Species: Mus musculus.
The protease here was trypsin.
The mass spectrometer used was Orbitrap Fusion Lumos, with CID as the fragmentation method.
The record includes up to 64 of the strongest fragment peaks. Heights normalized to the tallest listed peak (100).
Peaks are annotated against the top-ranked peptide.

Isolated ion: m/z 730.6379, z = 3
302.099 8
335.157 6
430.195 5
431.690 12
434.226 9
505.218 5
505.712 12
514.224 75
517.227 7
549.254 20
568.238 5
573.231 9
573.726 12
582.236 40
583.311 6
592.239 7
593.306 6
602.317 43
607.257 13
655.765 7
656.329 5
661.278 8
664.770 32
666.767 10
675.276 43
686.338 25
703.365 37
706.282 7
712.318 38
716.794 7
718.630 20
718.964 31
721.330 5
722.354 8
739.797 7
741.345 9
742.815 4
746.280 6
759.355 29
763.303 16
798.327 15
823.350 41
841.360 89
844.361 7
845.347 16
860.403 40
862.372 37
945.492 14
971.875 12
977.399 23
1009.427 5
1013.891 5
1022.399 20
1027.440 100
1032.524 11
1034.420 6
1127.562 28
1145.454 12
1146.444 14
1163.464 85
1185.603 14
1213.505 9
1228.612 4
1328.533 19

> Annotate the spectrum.
1027.440 [y8], 841.360 [y7], 1163.464 [b11], 514.224 [y8^2], 823.350 [y7-18], 712.318 [y6], 862.372 [b8], 664.770 [y11^2], 977.399 [b9], 549.254 [y5], 1328.533 [y11], 845.347 [b8-17], 763.303 [b7], 1146.444 [b11-17], 607.257 [y10^2], 505.712 [y8-17^2], 1145.454 [b11-18], 1213.505 [y10], 434.226 [y4], 302.099 [internal DGE], 706.282 [b6], 844.361 [b8-18], 655.765 [y11-18^2], 592.239 [b5], 1034.420 [b10], 746.280 [b7-17], 505.218 [y8-18^2], 1009.427 [y8-18], 742.815 [y13^2]

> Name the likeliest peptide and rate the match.
QYANDNGVDGEWT[Formyl]YDDATK, probability 90%

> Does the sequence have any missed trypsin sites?
No.

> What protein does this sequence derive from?
Immunoglobulin G-binding protein G (spg, P06654, Streptococcus sp.), residues 258 to 276.

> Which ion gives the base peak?
The peak at m/z 1027.440 comes from y8, that is, the last 8 residues (WTYDDATK), charge 1+.